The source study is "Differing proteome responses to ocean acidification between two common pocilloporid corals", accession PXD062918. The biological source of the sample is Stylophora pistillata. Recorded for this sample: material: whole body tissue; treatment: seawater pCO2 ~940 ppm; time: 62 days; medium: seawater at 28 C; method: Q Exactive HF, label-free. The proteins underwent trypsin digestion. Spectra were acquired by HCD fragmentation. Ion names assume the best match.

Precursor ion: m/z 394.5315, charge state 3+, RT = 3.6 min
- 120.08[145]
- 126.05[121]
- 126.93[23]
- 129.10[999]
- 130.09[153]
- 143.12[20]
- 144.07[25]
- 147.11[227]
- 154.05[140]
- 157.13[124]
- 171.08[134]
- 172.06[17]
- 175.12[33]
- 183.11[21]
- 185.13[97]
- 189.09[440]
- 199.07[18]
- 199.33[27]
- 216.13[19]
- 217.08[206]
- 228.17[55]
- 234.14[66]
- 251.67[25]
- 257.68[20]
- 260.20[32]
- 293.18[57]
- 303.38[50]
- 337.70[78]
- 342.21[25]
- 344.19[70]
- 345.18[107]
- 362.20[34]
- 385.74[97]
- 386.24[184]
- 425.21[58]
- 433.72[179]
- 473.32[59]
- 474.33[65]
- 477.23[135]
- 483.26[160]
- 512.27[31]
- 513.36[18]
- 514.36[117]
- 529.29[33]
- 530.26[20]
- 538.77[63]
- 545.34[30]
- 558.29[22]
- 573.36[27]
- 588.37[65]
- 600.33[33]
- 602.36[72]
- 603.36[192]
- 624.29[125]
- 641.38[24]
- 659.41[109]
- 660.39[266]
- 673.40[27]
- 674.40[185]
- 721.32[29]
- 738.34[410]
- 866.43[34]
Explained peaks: 147.11 is y1 +K, 234.14 is y2 +S, 362.20 is y3 +Q, 477.23 is y4 +D, 624.29 is y5 +F, 738.34 is y6 +N, 866.43 is y7 +K, 433.72 is y7++, 483.26 is y8++ +V, 217.08 is b2 +SE, 558.29 is b5 +VKN, 129.10 is y1-H2O, 130.09 is y1-NH3, 216.13 is y2-H2O, 344.19 is y3-H2O, 345.18 is y3-NH3, 721.32 is y6-NH3, 425.21 is y7-NH3++, 538.77 is y9-H2O++, 199.07 is b2-H2O, 189.09 is a2, 228.17 is internal VK, 342.21 is internal VKN, 120.08 is imm F
Shortlist:
1) SEVKNFDQSK [firm]
Modifications: none | Formula: C50H80N14O19 | Calculated monoisotopic mass: 1180.5724 Da | Precursor mass error: +0.2 ppm | Matched intensity: 58% | Backbone bonds with an ion: 8 of 9 | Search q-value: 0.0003 | Source protein: Thymosin beta-4 (tmsb4, A0A2B4SEM4) | Location: 49-58 | Neutral mass: 1180.573 Da | Order taken from the database: S1-E2